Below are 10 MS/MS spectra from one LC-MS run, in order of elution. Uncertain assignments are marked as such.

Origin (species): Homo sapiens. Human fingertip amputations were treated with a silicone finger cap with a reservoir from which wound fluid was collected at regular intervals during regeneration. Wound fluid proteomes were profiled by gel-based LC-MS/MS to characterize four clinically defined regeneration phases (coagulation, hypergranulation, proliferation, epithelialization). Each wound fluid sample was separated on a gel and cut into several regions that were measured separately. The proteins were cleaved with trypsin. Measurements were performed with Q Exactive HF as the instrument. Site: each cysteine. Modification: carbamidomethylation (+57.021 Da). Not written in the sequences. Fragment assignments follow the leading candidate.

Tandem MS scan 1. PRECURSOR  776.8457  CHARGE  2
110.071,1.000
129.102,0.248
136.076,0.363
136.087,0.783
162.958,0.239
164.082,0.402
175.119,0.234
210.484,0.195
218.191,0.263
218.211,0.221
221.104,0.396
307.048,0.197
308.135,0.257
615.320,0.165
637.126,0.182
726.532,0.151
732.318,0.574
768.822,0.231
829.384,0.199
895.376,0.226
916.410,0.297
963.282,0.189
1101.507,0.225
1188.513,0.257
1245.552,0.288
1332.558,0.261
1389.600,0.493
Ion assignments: {"imm(H)": 110.07, "imm(Y)": 136.08, "a1": 136.09, "b1": 164.08, "y1": 175.12, "b2": 221.10, "b3": 308.14, "y7": 829.38, "y8": 916.41, "y10": 1101.51, "y11": 1188.51, "y12": 1245.55, "y13": 1332.56, "y14": 1389.60}
Putative peptide: [Delta:H(2)C(2)]-HGSGSGQSSSYGPYR, highly likely
Calculated mass: 1551.6702 Da
Intensity explained: 64%

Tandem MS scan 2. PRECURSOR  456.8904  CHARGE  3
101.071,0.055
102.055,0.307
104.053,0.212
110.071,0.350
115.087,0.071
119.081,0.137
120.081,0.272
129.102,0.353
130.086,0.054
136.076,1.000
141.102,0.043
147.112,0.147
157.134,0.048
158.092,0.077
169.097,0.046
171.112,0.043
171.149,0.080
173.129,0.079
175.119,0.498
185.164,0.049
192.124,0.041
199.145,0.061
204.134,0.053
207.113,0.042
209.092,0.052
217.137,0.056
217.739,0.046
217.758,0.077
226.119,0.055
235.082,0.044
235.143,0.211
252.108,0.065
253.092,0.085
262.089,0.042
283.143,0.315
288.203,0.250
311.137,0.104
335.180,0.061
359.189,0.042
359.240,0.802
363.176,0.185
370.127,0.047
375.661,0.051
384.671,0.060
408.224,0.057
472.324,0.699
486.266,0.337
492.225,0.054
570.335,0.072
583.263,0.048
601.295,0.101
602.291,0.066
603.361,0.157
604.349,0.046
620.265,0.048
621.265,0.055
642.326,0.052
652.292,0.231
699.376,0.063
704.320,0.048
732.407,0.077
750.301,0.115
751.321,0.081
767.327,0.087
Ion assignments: {"imm(E)": 102.06, "imm(M)": 104.05, "imm(H)": 110.07, "y1-NH3": 158.09, "y1": 175.12, "b2-NH3": 209.09, "b2": 226.12, "y2": 288.20, "b5++": 311.14, "a3": 335.18, "y3": 359.24, "b3": 363.18, "b6++": 375.66, "y4": 472.32, "b4": 492.23, "b5": 621.27, "b6": 750.30}
Putative peptide: KN[Ammonia-loss]HEEEM[Oxidation]LALR, more likely than not

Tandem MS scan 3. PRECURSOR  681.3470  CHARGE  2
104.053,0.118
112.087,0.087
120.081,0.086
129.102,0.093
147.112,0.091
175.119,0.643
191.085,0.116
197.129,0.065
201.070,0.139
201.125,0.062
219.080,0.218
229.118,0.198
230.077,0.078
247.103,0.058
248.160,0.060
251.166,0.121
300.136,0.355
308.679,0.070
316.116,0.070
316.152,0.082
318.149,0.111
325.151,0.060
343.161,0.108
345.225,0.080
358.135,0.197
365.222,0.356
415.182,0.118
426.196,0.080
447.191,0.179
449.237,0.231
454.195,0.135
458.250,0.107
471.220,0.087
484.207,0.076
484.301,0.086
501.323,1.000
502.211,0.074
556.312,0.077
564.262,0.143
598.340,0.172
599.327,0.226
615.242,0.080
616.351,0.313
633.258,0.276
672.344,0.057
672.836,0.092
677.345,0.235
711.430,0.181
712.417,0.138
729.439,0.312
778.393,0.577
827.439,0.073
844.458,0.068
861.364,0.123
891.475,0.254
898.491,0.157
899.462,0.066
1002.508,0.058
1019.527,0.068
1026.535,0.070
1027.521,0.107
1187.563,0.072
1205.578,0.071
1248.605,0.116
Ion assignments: {"imm(M)": 104.05, "imm(R-NH3)": 112.09, "y1": 175.12, "a2": 191.09, "b2-H2O": 201.07, "int. VE-CO": 201.13, "b2": 219.08, "int. VE": 229.12, "b3-H2O": 300.14, "int. EAD": 316.12, "int. SVE": 316.15, "b3": 318.15, "y6++": 365.22, "int. VEAD": 415.18, "b4": 447.19, "y8++": 458.25, "y4-NH3": 484.30, "y4": 501.32, "y5-NH3": 599.33, "b6-H2O": 615.24, "y5": 616.35, "b6": 633.26, "prec-H2O++": 672.34, "prec-NH3++": 672.84, "y6-NH3": 712.42, "y6": 729.44, "y7-NH3": 827.44, "y7": 844.46, "b8": 861.36, "y9-H2O": 1026.54, "y9-NH3": 1027.52, "b11": 1187.56}
Putative peptide: MSVEADIN[Deamidated]GLRR, highly likely
Calculated mass: 1360.6769 Da
Intensity explained: 60%

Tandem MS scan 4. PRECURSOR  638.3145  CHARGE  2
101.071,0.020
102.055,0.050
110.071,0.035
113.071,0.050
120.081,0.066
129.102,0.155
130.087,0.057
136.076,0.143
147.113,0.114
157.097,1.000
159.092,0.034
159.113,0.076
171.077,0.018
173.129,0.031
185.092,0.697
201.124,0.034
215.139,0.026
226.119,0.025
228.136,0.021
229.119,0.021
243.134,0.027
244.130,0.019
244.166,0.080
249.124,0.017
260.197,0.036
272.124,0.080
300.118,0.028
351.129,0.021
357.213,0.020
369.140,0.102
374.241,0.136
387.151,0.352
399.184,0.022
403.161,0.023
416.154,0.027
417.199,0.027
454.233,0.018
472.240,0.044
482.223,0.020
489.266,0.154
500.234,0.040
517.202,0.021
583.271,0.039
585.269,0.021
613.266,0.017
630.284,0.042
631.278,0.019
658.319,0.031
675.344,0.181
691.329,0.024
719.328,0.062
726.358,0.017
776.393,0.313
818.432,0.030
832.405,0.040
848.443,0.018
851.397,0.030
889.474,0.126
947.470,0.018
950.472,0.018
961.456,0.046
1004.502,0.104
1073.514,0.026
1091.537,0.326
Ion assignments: {"y1-H2O": 129.10, "y1-NH3": 130.09, "y1": 147.11, "a2": 157.10, "imm(W)": 159.09, "b2": 185.09, "int. DL-CO": 201.12, "int. LT": 215.14, "int. NL": 228.14, "int. DL": 229.12, "a3": 244.13, "y2": 260.20, "b3": 272.12, "y3-NH3": 357.21, "b4-H2O": 369.14, "y3": 374.24, "b4": 387.15, "int. TWD": 403.16, "int. WDN": 416.15, "int. SDLT": 417.20, "y4-NH3": 472.24, "b5-H2O": 482.22, "y4": 489.27, "b5": 500.23, "int. TWDN": 517.20, "b6-H2O": 583.27, "y5-NH3": 658.32, "y5": 675.34, "y6": 776.39, "y7": 889.47, "y8": 1004.50, "y9": 1091.54}
Putative peptide: [Delta:H(2)C(2)]-SASDLTWDNLK, highly likely
Calculated mass: 1274.6143 Da
Intensity explained: 79%

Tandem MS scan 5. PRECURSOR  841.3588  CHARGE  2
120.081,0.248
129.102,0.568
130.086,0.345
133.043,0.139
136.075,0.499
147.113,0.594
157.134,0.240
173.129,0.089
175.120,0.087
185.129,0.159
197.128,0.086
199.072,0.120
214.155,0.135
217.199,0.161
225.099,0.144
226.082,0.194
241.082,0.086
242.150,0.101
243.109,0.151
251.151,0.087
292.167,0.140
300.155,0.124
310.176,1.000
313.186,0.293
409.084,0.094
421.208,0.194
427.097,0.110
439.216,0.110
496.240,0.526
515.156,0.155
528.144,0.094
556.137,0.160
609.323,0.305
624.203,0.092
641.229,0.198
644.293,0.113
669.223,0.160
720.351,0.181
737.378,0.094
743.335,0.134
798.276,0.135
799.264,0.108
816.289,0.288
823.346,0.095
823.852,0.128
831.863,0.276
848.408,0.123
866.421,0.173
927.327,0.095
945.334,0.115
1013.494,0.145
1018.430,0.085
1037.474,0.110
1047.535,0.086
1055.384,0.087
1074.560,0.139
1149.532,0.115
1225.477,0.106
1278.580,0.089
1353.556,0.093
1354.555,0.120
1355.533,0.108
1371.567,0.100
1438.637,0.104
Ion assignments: {"imm(F)": 120.08, "y1-H2O": 129.10, "y1-NH3": 130.09, "imm(C(cam))": 133.04, "imm(Y)": 136.08, "y1": 147.11, "int. QL-CO": 214.16, "b2-H2O": 225.10, "b2-NH3": 226.08, "int. QL": 242.15, "b2": 243.11, "y2-H2O": 292.17, "int. LGE": 300.16, "y2": 310.18, "y3-H2O": 421.21, "y3": 439.22, "y4": 496.24, "a4": 528.14, "b4": 556.14, "y5": 609.32, "a5": 641.23, "b5": 669.22, "y6-NH3": 720.35, "y6": 737.38, "b6-H2O": 798.28, "b6-NH3": 799.26, "b6": 816.29, "y7-H2O": 848.41, "y7": 866.42, "b7-H2O": 927.33, "b7": 945.33, "y8": 1013.49, "b8-H2O": 1055.38, "b10-H2O": 1225.48}
Putative peptide: QNCELFEQLGEYK and an aluminium ion in place of three protons (+23.958 Da), position not fixed by the fragments, highly likely

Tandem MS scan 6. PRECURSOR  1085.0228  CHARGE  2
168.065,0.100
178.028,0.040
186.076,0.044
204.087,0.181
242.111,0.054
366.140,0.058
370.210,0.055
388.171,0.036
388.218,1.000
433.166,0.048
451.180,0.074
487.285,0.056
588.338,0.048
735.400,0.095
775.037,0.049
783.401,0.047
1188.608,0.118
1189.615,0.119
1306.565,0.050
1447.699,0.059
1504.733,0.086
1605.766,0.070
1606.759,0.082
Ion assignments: {"int. PGS": 242.11, "y4-H2O": 370.21, "y4": 388.22, "int. TYGE": 451.18, "y5": 487.29, "y6": 588.34, "y7": 735.40, "y11": 1188.61, "y11 isotope": 1189.62, "y14": 1447.70, "y15": 1504.73, "y16": 1605.77, "y16 isotope": 1606.76}
Putative peptide: ITYGETGGN[Deamidated]SPVQEFTVPGSK, more likely than not; or ITYGETGGNSPVQ[Deamidated]EFTVPGSK, less likely

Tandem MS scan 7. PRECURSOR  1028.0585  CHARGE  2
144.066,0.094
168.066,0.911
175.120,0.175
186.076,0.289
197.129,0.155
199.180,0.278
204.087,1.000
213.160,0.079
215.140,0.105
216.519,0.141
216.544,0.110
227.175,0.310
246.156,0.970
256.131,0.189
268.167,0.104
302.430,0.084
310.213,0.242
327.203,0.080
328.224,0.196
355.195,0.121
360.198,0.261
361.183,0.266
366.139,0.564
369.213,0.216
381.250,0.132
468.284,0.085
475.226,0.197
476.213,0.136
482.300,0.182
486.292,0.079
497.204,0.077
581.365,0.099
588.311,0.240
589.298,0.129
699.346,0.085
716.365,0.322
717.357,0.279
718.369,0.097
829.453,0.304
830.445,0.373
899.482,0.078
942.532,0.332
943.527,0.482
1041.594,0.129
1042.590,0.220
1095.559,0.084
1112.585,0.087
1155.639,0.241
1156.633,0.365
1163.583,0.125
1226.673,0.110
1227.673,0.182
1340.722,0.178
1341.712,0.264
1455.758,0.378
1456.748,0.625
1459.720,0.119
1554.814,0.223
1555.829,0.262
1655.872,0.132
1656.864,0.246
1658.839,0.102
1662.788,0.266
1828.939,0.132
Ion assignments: {"y1": 175.12, "int. LT-H2O": 197.13, "a2": 199.18, "int. VL": 213.16, "int. LT": 215.14, "b2": 227.18, "y2": 246.16, "b3-H2O": 310.21, "int. NVL": 327.20, "b3": 328.22, "y3": 361.18, "b4-H2O": 381.25, "y4": 476.21, "b5-H2O": 482.30, "b6-H2O": 581.37, "y5": 589.30, "y6-H2O": 699.35, "y6": 717.36, "y7": 830.45, "b9": 899.48, "y8": 943.53, "y9": 1042.59, "b11-NH3": 1095.56, "b11": 1112.59, "y10": 1156.63, "y11": 1227.67, "y12": 1341.71, "y13": 1456.75, "y14": 1555.83, "y15": 1656.86, "y17": 1828.94}
Putative peptide: ILTATVDNANVLLQIDN[Deamidated]AR, highly likely; or ILTATVDNANVLLQ[Deamidated]IDNAR, less likely
Calculated mass: 2054.1008 Da
Intensity explained: 48%

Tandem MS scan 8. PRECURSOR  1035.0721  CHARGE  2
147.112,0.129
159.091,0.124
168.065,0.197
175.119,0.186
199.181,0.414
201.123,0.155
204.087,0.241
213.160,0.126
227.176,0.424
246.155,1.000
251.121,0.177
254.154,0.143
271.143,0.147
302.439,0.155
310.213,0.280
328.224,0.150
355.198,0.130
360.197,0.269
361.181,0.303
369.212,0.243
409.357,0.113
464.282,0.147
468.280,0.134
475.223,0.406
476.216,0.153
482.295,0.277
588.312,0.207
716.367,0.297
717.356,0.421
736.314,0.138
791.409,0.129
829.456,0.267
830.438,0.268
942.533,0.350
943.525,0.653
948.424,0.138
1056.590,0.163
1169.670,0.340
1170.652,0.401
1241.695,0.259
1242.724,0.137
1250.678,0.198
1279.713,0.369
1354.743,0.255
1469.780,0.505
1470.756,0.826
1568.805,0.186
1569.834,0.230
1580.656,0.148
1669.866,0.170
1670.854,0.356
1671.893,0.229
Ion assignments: {"y1": 175.12, "a2": 199.18, "int. TV": 201.12, "b2": 227.18, "y2": 246.16, "b3-H2O": 310.21, "b3": 328.22, "y3": 360.20, "y4": 475.22, "b5-H2O": 482.30, "y5": 588.31, "y6": 717.36, "y7": 830.44, "y8": 943.53, "y10": 1170.65, "y11": 1241.70, "y13": 1470.76, "y14": 1569.83, "y15": 1670.85}
Putative peptide: ILTATVDNANILLQ[Deamidated]IDNAR, about even; or ILTATVDNANILLQIDN[Deamidated]AR, less likely

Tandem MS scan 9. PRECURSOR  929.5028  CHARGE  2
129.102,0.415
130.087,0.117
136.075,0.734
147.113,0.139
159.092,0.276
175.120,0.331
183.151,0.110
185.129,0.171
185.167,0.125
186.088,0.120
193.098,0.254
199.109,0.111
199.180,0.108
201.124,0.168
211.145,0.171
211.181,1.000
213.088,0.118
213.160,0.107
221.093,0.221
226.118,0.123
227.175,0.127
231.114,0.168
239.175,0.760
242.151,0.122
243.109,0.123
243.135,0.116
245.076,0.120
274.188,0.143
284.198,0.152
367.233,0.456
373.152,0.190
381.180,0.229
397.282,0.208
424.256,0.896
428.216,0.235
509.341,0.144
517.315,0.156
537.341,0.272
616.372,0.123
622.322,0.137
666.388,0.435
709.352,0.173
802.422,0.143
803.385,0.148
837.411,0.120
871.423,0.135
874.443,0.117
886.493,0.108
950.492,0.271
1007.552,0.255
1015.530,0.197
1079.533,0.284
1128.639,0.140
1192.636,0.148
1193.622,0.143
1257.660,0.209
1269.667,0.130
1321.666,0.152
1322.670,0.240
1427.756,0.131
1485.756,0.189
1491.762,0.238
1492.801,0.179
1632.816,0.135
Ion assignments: {"y1-H2O": 129.10, "y1-NH3": 130.09, "y1": 147.11, "int. QG": 186.09, "int. LS": 201.12, "a2": 211.18, "b2": 239.18, "int. LQ": 242.15, "int. LE": 243.14, "b3": 367.23, "y3": 381.18, "b4": 424.26, "int. QGLE": 428.22, "a5": 509.34, "b5": 537.34, "y5": 622.32, "b6": 666.39, "y6": 709.35, "y7": 837.41, "y8-CH4SO": 886.49, "y8": 950.49, "y9": 1079.53, "y10": 1192.64, "y11-CH4SO": 1257.66, "y11": 1321.67, "y11 isotope": 1322.67, "y13": 1491.76}
Putative peptide: [Delta:H(2)C(2)]-VLQGLEIELQSQLSM[Oxidation]K, highly likely
Calculated mass: 1856.9918 Da
Intensity explained: 54%

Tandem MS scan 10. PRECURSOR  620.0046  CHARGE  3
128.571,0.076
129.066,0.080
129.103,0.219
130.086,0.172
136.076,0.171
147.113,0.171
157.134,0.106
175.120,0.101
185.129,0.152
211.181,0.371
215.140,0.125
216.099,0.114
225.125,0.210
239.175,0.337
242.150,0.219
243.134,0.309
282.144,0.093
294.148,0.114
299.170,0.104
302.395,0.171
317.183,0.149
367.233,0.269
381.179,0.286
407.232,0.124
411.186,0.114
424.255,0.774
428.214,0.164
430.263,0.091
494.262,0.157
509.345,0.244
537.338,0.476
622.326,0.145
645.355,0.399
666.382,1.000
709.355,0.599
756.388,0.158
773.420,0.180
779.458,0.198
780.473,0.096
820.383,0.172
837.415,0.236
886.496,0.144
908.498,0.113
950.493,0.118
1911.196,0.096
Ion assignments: {"y1-H2O": 129.10, "y1-NH3": 130.09, "y1": 147.11, "a2": 211.18, "int. LE-CO": 215.14, "int. QS": 216.10, "int. LE-H2O": 225.13, "b2": 239.18, "int. LQ": 242.15, "int. LE": 243.13, "y2": 294.15, "int. LQG": 299.17, "y3-CH4SO": 317.18, "b3": 367.23, "y3": 381.18, "b4-NH3": 407.23, "b4": 424.26, "int. QGLE": 428.21, "y4-CH4SO": 430.26, "y4": 494.26, "a5": 509.35, "b5": 537.34, "y5": 622.33, "y6-CH4SO": 645.36, "b6": 666.38, "y6": 709.36, "b7": 779.46, "y7-NH3": 820.38, "y7": 837.42, "y8-CH4SO": 886.50, "b8": 908.50, "y8": 950.49}
Putative peptide: [Delta:H(2)C(2)]-VLQGLEIELQSQLSM[Oxidation]K, highly likely
Calculated mass: 1856.9918 Da
Intensity explained: 84%